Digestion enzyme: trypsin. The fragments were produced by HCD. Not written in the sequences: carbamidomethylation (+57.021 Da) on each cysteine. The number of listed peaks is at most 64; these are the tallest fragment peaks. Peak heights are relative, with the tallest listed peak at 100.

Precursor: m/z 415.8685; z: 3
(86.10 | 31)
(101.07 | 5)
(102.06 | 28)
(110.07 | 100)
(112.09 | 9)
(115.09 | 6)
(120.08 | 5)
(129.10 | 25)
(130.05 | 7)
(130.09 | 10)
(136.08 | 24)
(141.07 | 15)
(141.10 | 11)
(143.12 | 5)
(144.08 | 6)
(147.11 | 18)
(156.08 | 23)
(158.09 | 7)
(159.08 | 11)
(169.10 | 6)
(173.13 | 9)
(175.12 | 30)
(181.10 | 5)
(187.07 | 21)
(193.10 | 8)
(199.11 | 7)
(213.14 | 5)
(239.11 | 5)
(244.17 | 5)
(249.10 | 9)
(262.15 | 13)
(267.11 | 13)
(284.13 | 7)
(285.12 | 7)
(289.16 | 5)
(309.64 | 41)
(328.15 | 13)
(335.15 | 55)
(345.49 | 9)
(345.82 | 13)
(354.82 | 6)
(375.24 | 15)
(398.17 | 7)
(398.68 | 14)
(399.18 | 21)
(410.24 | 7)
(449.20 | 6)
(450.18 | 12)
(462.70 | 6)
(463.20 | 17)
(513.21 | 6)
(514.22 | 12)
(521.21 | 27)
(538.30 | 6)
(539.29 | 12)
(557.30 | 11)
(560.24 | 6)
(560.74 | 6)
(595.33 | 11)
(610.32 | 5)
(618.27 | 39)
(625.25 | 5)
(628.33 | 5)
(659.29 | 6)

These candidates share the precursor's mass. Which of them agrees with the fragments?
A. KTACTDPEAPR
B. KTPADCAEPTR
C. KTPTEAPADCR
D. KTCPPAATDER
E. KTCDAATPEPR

Best fit: C
Totals of matched b and y ions: 1 for A, 1 for B, 8 for C, 1 for D and 1 for E.

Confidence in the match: 0.99
Peak annotations: imm(E) (102.06) | imm(R-NH3) (112.09) | y1-NH3 (158.09) | y1 (175.12) | internal-PAD (284.13) | y5²⁺ (309.64) | internal-PTE (328.15) | y2 (335.15) | b4-H2O (410.24) | y3 (450.18) | y4 (521.21) | b5-H2O (539.29) | b5 (557.30) | b6-H2O (610.32) | y5 (618.27) | b6 (628.33)